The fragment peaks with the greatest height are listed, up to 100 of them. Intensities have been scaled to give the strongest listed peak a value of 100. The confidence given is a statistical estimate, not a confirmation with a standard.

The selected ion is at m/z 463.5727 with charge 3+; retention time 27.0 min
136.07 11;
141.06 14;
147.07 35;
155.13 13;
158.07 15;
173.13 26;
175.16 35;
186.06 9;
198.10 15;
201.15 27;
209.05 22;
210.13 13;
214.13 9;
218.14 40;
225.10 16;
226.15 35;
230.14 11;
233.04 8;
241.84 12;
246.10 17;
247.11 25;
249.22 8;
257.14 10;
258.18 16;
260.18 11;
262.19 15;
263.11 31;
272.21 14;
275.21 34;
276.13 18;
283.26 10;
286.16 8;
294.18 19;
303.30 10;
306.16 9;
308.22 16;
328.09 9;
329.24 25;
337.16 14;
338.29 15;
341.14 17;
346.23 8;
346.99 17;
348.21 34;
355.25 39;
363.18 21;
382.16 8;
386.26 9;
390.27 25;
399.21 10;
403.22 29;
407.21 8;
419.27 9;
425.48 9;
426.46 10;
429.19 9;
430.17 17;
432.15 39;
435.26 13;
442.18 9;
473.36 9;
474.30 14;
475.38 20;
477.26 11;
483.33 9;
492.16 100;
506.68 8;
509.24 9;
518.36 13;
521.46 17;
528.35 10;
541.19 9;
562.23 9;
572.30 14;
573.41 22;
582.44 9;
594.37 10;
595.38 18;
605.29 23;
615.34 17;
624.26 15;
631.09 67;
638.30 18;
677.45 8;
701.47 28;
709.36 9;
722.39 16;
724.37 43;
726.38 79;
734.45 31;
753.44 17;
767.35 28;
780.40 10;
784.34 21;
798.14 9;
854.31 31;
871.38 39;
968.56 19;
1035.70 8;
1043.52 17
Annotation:
136.07	imm(Y)
147.07	y1
218.14	y2
303.30	y5(2+)
328.09	b5(2+)
337.16	y3-H2O
355.25	y3
492.16	b4 or y4
605.29	y5
631.09	y10(2+)
734.45	y6
784.34	b6
Assignment: KYEAYELHHAK
Certainty: 99%
Could also be: n/a
PTMs: none
Elemental formula: C64H93N17O18
Precursor error: +5.6 ppm
Bonds covered: 6 of 10
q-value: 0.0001
Precursor neutral mass: 1387.696 Da

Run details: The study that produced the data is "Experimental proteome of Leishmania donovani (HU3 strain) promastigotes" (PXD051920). The sample analysed here came from Leishmania donovani. Sample conditions: strain: HU3; material: promastigote cells; time: mid-logarithmic growth phase; medium: RPMI with 10% fetal bovine serum and hemin. For digestion, trypsin was used. MS/MS acquired on LTQ Orbitrap Velos. Expect fragment mass errors of up to 0.5 m/z.